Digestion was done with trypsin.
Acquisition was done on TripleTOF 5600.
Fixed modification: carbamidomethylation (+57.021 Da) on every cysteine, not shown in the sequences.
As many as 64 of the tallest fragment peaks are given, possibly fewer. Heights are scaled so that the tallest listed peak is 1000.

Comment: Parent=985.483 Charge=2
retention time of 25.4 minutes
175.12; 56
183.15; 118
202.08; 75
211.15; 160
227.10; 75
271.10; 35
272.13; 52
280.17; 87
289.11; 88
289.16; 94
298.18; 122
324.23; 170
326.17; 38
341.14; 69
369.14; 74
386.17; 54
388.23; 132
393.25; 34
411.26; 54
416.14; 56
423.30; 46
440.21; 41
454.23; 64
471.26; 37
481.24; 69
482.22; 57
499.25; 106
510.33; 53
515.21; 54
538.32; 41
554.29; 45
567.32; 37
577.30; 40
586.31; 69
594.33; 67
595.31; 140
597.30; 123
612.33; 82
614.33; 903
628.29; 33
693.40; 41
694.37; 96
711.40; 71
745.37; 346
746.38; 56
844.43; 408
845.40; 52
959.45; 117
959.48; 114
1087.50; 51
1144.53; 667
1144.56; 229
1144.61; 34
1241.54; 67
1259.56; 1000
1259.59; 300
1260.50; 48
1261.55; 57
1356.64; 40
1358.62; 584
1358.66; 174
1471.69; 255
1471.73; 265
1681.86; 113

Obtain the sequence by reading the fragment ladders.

The 2+ precursor at m/z 985.483 corresponds to a neutral mass of 1968.951 Da.

y ions read from the C-terminal end; the starting point is water plus a proton (19.018):
y1 175.12: +156.10 = R
y2 289.16: +114.04 = N
y3 388.23: +99.07 = V
y5 614.33: +226.10 = possibly E + P (order not shown)
y6 745.37: +131.04 = M
y7 844.43: +99.06 = V
y8 959.45: +115.02 = D
y9 1087.50: +128.05 = Q
y10 1144.53: +57.03 = G
y11 1259.56: +115.03 = D
y12 1358.62: +99.06 = V
y? 1681.86: +323.24 = a stretch that the mass alone does not identify
Subtract the last y ion from the whole peptide (MH+): 288.10 = possibly C(+57.02) + Q (order not shown)

Starting from a proton (1.007), the b series reads from the N-terminus:
b2 202.08: +201.07 = possibly N + S (order not shown)
b3 289.11: +87.03 = S
b4 386.17: +97.06 = P
b5 499.25: +113.08 = L/I
b6 612.33: +113.08 = L/I
b7 711.40: +99.07 = V
b? 1356.64: +645.24 = a stretch that the mass alone does not identify

So far the sequence reads {201.07}SPLLVDGQDVM{226.10}VNR, with masses in place of the unread parts. Read L as L or I.

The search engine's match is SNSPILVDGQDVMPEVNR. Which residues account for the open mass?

SN accounts for the 201.07 gap (calc. 201.075).
PE accounts for the 226.10 gap (calc. 226.095).
Whole peptide: calculated 1968.957 Da, measured 1968.951.

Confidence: 99%
Peak labels: 1259.56 [y11] | 614.33 [y5] | 1144.53 [y10] | 1358.62 [y12] | 844.43 [y7] | 745.37 [y6] | 1471.73 [y13] | 324.23 [internal PIL] | 211.15 [internal PI] | 595.31 [b6-NH3] | 388.23 [y3] | 597.30 [y5-NH3] | 298.18 [internal SPI] | 183.15 [internal PI-CO] | 959.45 [y8] | 1681.86 [y15] | 499.25 [b5] | 694.37 [b7-NH3] | 289.16 [y2] | 289.11 [b3] | 280.17 [internal SPI-H2O] | 612.33 [b6] | 227.10 [internal PE] | 202.08 [b2] | 369.14 [b4-NH3] | 711.40 [b7] | 481.24 [b5-H2O] | 1241.54 [y11-H2O] | 594.33 [b6-H2O] | 482.22 [b5-NH3] | 175.12 [y1] | 416.14 [internal DGQD] | 386.17 [b4] | 411.26 [internal SPIL] | 272.13 [y2-NH3] | 1087.50 [y9] | 423.30 [internal PILV] | 440.21 [internal PEVN] | 693.40 [b7-H2O] | 538.32 [internal PILVD] | 1356.64 [b13] | 326.17 [internal PEV] | 471.26 [a5] | 271.10 [b3-H2O]